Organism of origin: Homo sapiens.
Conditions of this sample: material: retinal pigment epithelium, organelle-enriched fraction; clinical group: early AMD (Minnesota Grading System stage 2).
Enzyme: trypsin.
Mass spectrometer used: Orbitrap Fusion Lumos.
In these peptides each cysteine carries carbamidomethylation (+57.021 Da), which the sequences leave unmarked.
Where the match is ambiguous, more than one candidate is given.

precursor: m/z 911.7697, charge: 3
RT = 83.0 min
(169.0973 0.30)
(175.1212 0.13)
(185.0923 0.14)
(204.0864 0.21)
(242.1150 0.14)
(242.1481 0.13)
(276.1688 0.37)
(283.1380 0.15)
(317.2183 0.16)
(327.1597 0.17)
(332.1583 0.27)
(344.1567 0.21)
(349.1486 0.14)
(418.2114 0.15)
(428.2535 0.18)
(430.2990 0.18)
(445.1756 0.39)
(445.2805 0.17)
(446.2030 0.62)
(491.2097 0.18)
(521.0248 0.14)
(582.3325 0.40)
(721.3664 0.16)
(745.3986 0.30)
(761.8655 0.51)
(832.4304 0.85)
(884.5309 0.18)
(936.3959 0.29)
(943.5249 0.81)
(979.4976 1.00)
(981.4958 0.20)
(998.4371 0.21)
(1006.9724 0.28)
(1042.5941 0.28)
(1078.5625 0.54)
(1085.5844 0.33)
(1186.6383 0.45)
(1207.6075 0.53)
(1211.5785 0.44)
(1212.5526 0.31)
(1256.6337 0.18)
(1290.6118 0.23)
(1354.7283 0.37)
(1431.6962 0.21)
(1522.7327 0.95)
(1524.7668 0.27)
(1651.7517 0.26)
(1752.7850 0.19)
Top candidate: FKPAYNPYTEPSMEVFSYHQGLK
Est. probability: 99%
Elemental formula: C128H181N29O36S
Calculated monoisotopic mass: 2732.2945 Da
Mass error: -2.6 ppm
Explained intensity: 63%
Cleavages seen: 13 of 22
Protein match: Phenylalanine--tRNA ligase alpha subunit (FARSA, Q9Y285)
Protein positions: 405-427
Taxon: Homo sapiens
Measured neutral mass: 2732.287 Da
Assignments:
- PA internal, 169.10
- PS internal, 185.09
- b2, 276.17
- y3, 317.22
- PAY internal, 332.16
- AYN internal, 349.15
- y4-NH3, 428.25
- EPSM internal, 445.18
- y4, 445.28
- PAYN internal, 446.20
- PYTE internal, 491.21
- y5, 582.33
- b6, 721.37
- y6, 745.40
- y13^2, 761.87
- y7, 832.43
- y8, 979.50
- b8, 981.50
- y17^2, 1006.97
- y9, 1078.56
- y10, 1207.61
- b10, 1211.58
- b11-H2O, 1290.61
- y13, 1522.73
- y14, 1651.75